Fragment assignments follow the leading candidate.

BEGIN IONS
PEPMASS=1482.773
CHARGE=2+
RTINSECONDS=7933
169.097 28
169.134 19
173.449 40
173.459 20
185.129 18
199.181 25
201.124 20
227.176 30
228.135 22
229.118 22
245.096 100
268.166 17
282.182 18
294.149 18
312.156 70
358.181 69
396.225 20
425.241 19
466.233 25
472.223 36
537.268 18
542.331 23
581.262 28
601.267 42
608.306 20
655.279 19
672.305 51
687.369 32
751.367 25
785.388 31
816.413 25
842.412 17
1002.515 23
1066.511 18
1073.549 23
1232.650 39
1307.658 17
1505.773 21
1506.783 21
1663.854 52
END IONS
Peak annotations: 199.181 -> a2, 227.176 -> b2, 294.149 -> y2, 466.233 -> y4, 581.262 -> y5, 687.369 -> y7-CH4SO, 751.367 -> y7, 816.413 -> y8-CH4SO, 1002.515 -> y10-CH4SO, 1066.511 -> y10, 1073.549 -> y11-CH4SO, 1307.658 -> y13
Match: ILIPM(+15.99)INEAIGIYAEGIASVEGIDTAM(+15.99)K
Certainty: 0.90
Explained intensity: 25%
Backbone bonds with an ion: 7 of 27
Source protein: 3-hydroxyacyl-CoA dehydrogenase, NAD binding domain protein (hbd, D5RAC0)
Location: 187-214
Organism: Fusobacterium nucleatum
Observed mass: 2963.531 Da
Order not fixed by the main ion series: I3-E15, G16-A18, S19-E21, G22-I23, T25-A26, M27-K28

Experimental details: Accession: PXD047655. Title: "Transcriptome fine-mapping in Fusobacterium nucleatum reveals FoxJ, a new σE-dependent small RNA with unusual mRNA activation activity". This one is from Fusobacterium nucleatum subsp. nucleatum ATCC 23726. Conditions of this sample: strain: ATCC 23726; material: cells; genome: NZ_CP028109.1. Digestion was done with trypsin. Instrument: Orbitrap Fusion, HCD.